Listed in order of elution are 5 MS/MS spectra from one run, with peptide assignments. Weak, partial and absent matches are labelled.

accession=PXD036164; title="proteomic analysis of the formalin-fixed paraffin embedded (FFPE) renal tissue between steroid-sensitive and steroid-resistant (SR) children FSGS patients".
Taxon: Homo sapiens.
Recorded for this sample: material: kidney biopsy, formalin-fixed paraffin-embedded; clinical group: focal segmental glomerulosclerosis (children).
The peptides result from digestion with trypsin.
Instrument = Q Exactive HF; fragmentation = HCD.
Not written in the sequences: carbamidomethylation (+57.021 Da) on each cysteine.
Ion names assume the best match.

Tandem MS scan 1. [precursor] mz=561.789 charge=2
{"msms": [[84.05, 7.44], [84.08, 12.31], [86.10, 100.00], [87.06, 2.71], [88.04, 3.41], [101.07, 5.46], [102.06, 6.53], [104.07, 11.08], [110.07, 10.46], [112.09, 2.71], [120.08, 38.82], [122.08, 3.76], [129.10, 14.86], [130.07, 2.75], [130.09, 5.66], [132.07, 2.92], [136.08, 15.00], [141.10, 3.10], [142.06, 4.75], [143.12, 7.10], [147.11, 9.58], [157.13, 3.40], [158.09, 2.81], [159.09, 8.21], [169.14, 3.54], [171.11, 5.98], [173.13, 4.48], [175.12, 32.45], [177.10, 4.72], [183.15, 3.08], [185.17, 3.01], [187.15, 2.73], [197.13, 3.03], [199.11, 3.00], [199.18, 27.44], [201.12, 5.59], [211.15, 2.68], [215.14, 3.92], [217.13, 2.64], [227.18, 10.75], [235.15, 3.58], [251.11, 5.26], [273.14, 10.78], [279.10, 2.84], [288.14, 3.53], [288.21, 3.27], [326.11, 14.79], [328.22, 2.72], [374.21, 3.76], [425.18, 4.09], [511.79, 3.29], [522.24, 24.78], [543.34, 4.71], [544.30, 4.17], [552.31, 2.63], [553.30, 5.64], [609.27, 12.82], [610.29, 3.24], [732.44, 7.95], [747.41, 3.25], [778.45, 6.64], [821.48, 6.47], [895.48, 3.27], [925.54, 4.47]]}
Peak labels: none
Candidate: unassigned
Neutral mass: 1121.563 Da

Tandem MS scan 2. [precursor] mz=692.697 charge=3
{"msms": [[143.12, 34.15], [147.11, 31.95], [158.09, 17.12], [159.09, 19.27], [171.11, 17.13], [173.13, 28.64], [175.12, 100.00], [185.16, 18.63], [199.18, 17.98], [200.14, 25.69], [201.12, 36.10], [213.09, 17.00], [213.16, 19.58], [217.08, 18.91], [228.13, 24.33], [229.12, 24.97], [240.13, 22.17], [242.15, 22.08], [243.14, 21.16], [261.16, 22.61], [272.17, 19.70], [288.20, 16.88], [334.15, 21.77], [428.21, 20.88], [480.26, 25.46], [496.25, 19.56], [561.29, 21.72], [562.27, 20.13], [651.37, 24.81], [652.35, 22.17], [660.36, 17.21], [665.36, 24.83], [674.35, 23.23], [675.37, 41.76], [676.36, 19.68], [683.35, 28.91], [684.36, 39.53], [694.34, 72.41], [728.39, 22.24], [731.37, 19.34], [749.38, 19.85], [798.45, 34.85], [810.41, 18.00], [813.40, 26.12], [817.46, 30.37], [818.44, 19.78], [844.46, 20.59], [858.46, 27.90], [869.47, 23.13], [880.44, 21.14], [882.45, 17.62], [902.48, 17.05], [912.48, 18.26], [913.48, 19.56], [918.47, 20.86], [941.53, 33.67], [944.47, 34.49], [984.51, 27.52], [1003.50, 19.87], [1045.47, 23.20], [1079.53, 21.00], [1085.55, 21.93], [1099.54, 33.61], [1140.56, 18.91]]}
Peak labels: none
Candidate: no reliable match
Neutral mass: 2075.069 Da

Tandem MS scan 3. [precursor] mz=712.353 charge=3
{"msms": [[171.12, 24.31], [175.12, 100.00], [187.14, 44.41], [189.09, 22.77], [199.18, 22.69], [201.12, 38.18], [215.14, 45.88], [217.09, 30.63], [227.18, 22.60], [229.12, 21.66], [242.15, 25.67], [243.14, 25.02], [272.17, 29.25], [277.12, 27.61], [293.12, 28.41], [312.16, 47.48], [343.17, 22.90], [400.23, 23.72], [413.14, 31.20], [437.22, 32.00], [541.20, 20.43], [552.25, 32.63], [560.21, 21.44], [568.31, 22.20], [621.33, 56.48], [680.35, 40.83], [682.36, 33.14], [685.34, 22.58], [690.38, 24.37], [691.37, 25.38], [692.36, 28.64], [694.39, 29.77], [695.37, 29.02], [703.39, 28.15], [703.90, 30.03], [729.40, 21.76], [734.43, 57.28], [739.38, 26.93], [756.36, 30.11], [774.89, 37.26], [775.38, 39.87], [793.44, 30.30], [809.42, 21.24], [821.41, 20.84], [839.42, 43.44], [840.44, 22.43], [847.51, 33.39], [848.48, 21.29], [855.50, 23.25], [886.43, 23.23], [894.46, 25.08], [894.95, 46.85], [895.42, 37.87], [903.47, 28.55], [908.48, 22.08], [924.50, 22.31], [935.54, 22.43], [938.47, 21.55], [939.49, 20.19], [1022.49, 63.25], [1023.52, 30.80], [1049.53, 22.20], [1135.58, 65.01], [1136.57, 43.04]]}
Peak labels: none
Candidate: unidentified
Neutral mass: 2134.037 Da

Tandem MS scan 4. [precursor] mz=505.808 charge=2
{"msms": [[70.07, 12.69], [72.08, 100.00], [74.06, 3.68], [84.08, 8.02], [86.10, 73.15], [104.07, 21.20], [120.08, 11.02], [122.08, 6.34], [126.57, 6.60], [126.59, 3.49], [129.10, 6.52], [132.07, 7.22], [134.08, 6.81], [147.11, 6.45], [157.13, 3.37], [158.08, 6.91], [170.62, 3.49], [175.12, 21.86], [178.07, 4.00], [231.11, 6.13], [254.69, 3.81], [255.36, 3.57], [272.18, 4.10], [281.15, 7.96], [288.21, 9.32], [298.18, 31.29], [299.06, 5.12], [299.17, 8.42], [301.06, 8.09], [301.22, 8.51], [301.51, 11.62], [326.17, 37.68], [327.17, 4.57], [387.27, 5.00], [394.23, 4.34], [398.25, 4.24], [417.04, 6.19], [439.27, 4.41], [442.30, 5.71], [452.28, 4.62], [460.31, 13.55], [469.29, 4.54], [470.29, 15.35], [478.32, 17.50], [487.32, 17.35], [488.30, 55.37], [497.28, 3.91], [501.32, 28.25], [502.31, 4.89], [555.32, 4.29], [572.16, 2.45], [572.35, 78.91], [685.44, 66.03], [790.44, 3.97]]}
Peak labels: none
Candidate: unidentified
Neutral mass: 1009.601 Da

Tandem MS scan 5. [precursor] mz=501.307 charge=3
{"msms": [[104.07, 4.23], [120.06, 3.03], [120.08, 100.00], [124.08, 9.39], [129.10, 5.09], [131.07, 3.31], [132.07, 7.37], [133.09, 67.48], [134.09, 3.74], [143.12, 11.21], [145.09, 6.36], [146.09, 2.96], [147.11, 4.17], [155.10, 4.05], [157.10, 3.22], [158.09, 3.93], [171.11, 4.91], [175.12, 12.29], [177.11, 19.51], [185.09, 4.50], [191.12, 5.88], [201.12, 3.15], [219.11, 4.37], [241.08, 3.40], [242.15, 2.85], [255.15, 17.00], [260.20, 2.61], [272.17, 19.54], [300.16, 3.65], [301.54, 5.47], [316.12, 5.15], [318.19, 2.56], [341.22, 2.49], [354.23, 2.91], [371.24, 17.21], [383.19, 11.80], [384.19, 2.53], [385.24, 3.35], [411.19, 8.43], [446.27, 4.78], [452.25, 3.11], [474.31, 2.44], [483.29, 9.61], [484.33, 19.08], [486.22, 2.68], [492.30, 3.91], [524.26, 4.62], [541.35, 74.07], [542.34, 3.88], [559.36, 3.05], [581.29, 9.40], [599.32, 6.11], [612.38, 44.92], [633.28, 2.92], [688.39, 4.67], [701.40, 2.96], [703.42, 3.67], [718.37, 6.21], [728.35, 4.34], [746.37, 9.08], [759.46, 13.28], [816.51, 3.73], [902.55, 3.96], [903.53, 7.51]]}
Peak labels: none
Candidate: no reliable match
Neutral mass: 1500.899 Da
Part of the spectrum fits: EEGILGFFAGLVPR, charge 3, m/z 502.28; its peaks: 175.12: y_1, 272.17: y_2, 371.24: y_3, 484.33: y_4, 541.35: y_5, 612.38: y_6, 746.37: b_7, 759.46: y_7